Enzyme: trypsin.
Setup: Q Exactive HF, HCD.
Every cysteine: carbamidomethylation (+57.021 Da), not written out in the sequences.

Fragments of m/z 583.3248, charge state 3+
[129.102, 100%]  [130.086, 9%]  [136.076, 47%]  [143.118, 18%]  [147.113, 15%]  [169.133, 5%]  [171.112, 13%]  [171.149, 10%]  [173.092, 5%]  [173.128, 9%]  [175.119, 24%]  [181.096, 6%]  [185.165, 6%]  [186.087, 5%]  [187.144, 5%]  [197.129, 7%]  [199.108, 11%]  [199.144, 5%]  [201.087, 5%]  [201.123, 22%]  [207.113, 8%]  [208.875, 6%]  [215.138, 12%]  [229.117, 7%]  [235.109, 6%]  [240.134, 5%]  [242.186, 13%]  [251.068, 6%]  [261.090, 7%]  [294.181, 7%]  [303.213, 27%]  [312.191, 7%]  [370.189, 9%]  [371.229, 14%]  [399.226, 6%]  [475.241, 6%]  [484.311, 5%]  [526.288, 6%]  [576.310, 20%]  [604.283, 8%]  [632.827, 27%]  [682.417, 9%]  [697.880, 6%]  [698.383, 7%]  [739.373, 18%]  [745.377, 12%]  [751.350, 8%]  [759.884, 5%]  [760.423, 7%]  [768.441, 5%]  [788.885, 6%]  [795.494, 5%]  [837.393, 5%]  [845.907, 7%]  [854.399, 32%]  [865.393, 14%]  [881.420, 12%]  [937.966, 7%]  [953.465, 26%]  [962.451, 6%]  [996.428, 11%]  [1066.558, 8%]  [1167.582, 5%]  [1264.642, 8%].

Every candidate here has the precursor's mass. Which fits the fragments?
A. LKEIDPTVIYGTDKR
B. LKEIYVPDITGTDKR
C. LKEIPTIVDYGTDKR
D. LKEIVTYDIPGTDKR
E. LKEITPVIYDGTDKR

The answer is C.

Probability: 0.99
Identified fragments: 175.12 is y1; 303.21 is y2; 576.31 is y5; 739.37 is y6; 370.19 is y6^2; 854.40 is y7; 953.47 is y8; 1066.56 is y9; 1264.64 is y11; 632.83 is y11^2; 242.19 is b2; 371.23 is b3; 484.31 is b4; 682.42 is b6; 795.49 is b7; 745.38 is y13-NH3^2; 171.11 is int(PT-CO); 181.10 is int(PT-H2O); 187.14 is int(TI-CO); 197.13 is int(TI-H2O); 199.11 is int(PT); 215.14 is int(TI); 294.18 is int(IPT-H2O); 312.19 is int(IPT); 526.29 is int(PTIVD); 136.08 is Y immonium